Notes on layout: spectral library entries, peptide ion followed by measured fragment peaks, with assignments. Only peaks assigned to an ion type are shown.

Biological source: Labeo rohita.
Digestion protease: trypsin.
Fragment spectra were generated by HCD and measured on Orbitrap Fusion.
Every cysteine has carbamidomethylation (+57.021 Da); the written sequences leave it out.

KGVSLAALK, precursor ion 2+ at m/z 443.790
m/z:129.100; abundance:100; ion:y1-H2O
m/z:130.084; abundance:40; ion:y1-NH3
m/z:147.111; abundance:68; ion:y1
m/z:168.111; abundance:4; ion:b2-H2O
m/z:169.095; abundance:11; ion:b2-NH3
m/z:186.121; abundance:8; ion:b2
m/z:201.121; abundance:5; ion:int SL
m/z:242.183; abundance:5; ion:y2-H2O
m/z:244.127; abundance:6; ion:int GVS
m/z:256.162; abundance:5; ion:int LAA
m/z:257.195; abundance:5; ion:a3
m/z:260.194; abundance:27; ion:y2
m/z:267.178; abundance:5; ion:b3-H2O
m/z:268.163; abundance:6; ion:b3-NH3
m/z:272.157; abundance:8; ion:int SLA
m/z:285.189; abundance:9; ion:b3
m/z:331.231; abundance:18; ion:y3
m/z:343.195; abundance:15; ion:int SLAA
m/z:372.222; abundance:3; ion:b4
m/z:402.267; abundance:15; ion:y4
m/z:434.781; abundance:4; ion:precursor-H2O(2+)
m/z:435.272; abundance:37; ion:precursor-NH3(2+)
m/z:467.293; abundance:3; ion:b5-H2O
m/z:468.279; abundance:3; ion:b5-NH3
m/z:485.303; abundance:9; ion:b5
m/z:515.352; abundance:7; ion:y5
m/z:539.315; abundance:8; ion:b6-NH3
m/z:556.341; abundance:19; ion:b6
m/z:584.371; abundance:3; ion:y6-H2O
m/z:599.382; abundance:7; ion:a7
m/z:602.382; abundance:31; ion:y6
m/z:609.366; abundance:8; ion:b7-H2O
m/z:610.352; abundance:12; ion:b7-NH3
m/z:627.376; abundance:43; ion:b7
m/z:701.448; abundance:18; ion:y7
m/z:712.465; abundance:6; ion:a8
m/z:740.460; abundance:14; ion:b8
m/z:758.470; abundance:95; ion:y8
ID confidence: very high